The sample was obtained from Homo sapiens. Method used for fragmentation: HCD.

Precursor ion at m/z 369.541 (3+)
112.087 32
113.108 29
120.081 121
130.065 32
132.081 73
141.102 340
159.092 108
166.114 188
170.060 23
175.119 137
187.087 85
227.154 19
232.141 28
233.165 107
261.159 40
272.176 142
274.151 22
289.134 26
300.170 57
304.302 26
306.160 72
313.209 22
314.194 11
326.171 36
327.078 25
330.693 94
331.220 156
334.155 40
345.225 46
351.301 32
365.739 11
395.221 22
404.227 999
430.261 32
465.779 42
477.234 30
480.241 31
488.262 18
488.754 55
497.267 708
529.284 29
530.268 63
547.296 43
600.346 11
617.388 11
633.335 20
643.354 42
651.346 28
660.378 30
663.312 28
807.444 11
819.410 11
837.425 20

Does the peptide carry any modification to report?
No, none to report.

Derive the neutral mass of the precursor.
1105.601 Da; that is (m/z − 1.00728) times 3.

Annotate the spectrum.
175.119 is y1 +R; 331.220 is y2 +R; 166.114 is y2++; 547.296 is y4 +TD; 274.151 is y4++; 660.378 is y5 +L; 330.693 is y5++; 807.444 is y6 +F; 404.227 is y6++; 497.267 is y7++ +W; 300.170 is b2 +LW; 313.209 is y2-H2O; 314.194 is y2-NH3; 529.284 is y4-H2O; 530.268 is y4-NH3; 395.221 is y6-H2O++; 488.262 is y7-H2O++; 488.754 is y7-NH3++; 643.354 is b5-H2O; 272.176 is a2; 233.165 is int(FL-CO); 261.159 is int(FL); 306.160 is int(WF-CO); 334.155 is int(WF); 477.234 is int(FLTD); 112.087 is imm R-NH3; 120.081 is imm F; 159.092 is imm W

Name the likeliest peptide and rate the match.
LWFLTDRR
Assignment confidence: 99%
Runners-up: n/a

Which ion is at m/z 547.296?
The peak at m/z 547.296 is the ion y4, which here means the last 4 residues (TDRR), charge 1+.

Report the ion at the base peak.
m/z 404.227 is assigned as y6++, that is, the last 6 residues (FLTDRR), charge 2+.